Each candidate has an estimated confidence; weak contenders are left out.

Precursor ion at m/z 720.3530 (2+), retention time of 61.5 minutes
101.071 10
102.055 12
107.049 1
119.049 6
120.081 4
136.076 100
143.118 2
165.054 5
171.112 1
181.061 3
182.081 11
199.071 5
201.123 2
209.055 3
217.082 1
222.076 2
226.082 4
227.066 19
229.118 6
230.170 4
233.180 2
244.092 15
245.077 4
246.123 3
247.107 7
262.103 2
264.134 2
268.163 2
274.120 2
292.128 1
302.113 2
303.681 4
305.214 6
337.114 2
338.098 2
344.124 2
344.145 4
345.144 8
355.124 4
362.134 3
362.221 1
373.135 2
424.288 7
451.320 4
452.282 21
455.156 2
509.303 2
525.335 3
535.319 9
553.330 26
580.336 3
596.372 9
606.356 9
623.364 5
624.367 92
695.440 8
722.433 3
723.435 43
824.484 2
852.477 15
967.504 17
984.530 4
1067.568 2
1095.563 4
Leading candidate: [+304.2071]-FTAVEDQYY [firm]
Mods: a TMTpro tag on the N-terminus; Elemental formula: C61[13C]7H95N11[15N]2O21; Calculated monoisotopic mass: 1438.6941 Da; Error: -1.8 ppm; Explained intensity: 84%; Cleavages seen: 8 of 8; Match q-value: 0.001; Protein's organism: Homo sapiens; Measured neutral mass: 1438.691 Da; Peptide ends: one end was not made by the enzyme; Order not shown by the fragments: none
Peaks accounted for: y1 at 182.08, y2 at 345.14, b1 at 452.28, b2 at 553.33, b3 at 624.37, b4 at 723.44, b5 at 852.48, b6 at 967.50, b7 at 1095.56, b2-H2O at 535.32, b3-H2O at 606.36, a1 at 424.29, a2 at 525.34, a3 at 596.37, a4 at 695.44, a5 at 824.48, a7 at 1067.57, internal-AV-CO at 143.12, internal-AV at 171.11, internal-VE-CO at 201.12, internal-ED-CO at 217.08, internal-ED-H2O at 227.07, internal-VE at 229.12, internal-DQ at 244.09, internal-ED at 245.08, internal-QY-CO at 264.13, internal-QY at 292.13, internal-VED at 344.15, internal-EDQ-H2O at 355.12, internal-EDQ at 373.14, imm. Q at 101.07, imm. E at 102.06, imm. F at 120.08, imm. Y at 136.08, intact tag at 305.21

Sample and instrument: The biological material was derived from Homo sapiens. The sample was digested using trypsin. Note that the data were acquired on Q Exactive with HCD fragmentation.